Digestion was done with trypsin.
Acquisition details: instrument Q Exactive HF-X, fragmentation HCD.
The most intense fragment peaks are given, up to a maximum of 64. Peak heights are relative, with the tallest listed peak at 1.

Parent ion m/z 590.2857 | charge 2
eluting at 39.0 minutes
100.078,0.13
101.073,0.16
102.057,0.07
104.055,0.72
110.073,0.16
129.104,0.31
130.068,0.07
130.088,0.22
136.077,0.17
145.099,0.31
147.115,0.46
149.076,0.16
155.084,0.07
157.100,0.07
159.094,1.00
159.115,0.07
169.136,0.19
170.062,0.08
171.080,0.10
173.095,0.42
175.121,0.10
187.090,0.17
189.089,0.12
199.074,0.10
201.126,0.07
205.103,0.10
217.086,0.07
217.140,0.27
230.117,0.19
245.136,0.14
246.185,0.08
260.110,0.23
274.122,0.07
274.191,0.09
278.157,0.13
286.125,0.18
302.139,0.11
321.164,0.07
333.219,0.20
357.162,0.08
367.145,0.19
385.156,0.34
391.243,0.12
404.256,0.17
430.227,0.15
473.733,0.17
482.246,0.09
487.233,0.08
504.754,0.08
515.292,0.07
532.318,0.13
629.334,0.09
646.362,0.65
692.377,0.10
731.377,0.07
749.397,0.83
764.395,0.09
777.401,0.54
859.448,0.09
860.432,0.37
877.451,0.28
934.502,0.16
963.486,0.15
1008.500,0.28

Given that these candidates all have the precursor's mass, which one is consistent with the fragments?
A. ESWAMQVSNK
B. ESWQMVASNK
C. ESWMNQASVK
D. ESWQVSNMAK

C, sequence ESWMNQASVK. Series b and y, matched ions: 5 for A, 5 for B, 10 for C and 5 for D.

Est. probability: 99%
Peak identities: {"101.07": "imm(Q)", "102.06": "a1", "104.06": "imm(M)", "129.10": "y1-H2O", "130.09": "y1-NH3", "147.12": "y1", "159.09": "imm(W)", "189.09": "a2", "199.07": "b2-H2O", "217.09": "b2", "246.19": "y2", "274.12": "int. SW", "333.22": "y3", "385.16": "b3-H2O", "404.26": "y4", "473.73": "y8-NH3++", "482.25": "y8++", "515.29": "y5-NH3", "532.32": "y5", "629.33": "y6-NH3", "646.36": "y6", "777.40": "y7", "963.49": "y8"}
Likely interfering peptide: ATMQGTAELMK [z=2] - b2 173.10, y2 278.16, y3 391.24, y6 692.38, y7 749.40, y9 1008.50